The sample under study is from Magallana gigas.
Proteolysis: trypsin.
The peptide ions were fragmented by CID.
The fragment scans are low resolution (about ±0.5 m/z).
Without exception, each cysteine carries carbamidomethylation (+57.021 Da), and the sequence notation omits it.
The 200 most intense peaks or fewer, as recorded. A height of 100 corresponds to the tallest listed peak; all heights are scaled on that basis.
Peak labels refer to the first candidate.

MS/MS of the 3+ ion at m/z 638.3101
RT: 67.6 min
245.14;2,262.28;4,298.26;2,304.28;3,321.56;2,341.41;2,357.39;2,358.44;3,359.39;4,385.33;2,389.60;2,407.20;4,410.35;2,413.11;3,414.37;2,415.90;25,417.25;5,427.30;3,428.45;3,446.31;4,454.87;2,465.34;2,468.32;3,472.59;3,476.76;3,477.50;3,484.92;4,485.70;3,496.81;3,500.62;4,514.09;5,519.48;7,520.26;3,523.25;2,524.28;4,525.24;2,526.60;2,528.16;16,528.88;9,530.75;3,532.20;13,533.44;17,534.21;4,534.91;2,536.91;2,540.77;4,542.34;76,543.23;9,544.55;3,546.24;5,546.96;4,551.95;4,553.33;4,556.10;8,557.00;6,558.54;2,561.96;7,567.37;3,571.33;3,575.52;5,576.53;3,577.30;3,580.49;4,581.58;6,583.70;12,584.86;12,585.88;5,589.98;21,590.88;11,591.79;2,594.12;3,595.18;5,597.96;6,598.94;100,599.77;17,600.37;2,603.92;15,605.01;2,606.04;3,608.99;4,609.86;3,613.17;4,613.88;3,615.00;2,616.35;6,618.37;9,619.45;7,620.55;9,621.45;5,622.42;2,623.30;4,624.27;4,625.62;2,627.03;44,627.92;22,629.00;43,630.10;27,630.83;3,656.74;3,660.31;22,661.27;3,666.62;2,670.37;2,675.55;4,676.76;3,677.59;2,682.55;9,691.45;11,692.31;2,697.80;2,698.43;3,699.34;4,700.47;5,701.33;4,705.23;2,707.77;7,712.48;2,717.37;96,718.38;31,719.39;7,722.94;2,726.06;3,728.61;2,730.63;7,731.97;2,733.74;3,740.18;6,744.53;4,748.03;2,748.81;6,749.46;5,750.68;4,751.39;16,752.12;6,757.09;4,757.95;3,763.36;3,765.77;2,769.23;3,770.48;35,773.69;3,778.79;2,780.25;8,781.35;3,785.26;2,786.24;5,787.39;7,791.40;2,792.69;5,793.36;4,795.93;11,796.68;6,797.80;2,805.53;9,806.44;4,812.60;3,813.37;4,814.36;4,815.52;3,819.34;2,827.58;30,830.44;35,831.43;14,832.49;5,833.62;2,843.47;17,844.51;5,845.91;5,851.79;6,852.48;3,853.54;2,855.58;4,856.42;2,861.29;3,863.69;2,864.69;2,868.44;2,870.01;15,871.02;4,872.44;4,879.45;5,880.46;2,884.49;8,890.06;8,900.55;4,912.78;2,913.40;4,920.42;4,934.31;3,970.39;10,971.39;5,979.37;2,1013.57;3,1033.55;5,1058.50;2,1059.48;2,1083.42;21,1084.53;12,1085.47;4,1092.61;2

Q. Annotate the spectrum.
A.
415.90	y7^2
417.25	y3
532.20	y4
533.44	b10-H2O^2
542.34	b10^2
589.98	b11-H2O^2
598.94	b11^2
618.37	b12-H2O^2
627.03	b12^2
660.31	y5
661.27	y5 iso1
682.55	b13-H2O^2
691.45	b13^2
717.37	y6
718.38	y6 iso1
805.53	b15^2
830.44	y7
831.43	y7 iso1
843.47	y15^2
870.01	b16^2
913.40	b8
970.39	b9
971.39	b9 iso1
1083.42	b10
1084.53	b10 iso1

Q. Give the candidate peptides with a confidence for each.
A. NLTAHCESGIIGQDLER (very high)